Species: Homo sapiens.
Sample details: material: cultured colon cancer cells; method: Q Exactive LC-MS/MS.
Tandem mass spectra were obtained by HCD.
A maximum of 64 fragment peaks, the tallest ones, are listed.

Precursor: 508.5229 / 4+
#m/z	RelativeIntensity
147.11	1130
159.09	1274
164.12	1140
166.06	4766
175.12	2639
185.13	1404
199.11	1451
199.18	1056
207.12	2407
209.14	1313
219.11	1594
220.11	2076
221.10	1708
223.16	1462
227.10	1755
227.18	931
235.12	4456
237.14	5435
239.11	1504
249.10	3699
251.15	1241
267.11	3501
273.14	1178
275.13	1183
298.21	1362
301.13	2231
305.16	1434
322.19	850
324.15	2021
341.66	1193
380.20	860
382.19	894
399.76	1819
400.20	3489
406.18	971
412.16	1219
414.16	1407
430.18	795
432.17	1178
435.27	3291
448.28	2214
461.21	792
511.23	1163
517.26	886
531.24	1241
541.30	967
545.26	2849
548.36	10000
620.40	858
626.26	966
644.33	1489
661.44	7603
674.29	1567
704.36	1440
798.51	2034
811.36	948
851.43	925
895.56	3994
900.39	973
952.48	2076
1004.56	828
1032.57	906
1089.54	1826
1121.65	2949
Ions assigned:
y1 +R: 175.12
y2 +F: 322.19
y3 +L: 435.27
y4 +L: 548.36
y5 +I: 661.44
y6 +H: 798.51
y6²⁺: 399.76
y7 +P: 895.56
y7²⁺: 448.28
y9 +PE: 1121.65
b2 +VH: 237.14
b3 +Y: 400.20
b4 +M: 531.24
b5 +I: 644.33
y2-NH3: 305.16
b3-H2O: 382.19
a2: 209.14
internal-EP-CO: 199.11
internal-IL-CO: 199.18
internal-PH-CO: 207.12
internal-IH-CO: 223.16
internal-EP: 227.10
internal-IL: 227.18
internal-PH: 235.12
internal-HE-CO: 239.11
internal-HE-H2O: 249.10
internal-IH: 251.15
internal-HE: 267.11
internal-HY-CO: 273.14
internal-HY: 301.13
internal-IHE: 380.20
internal-HYM: 432.17
internal-PEPH: 461.21
internal-HYMI: 545.26
Sequence: VHYMIHEPEPHILLFR, probability 0.99
Modified residues: none; Precursor error: +3.2 ppm; Explained intensity: 67%; Backbone bonds with an ion: 12 of 15; Neutral mass: 2030.062 Da; Residues the ladder does not order: V1-H2, H6-E7, P8-E9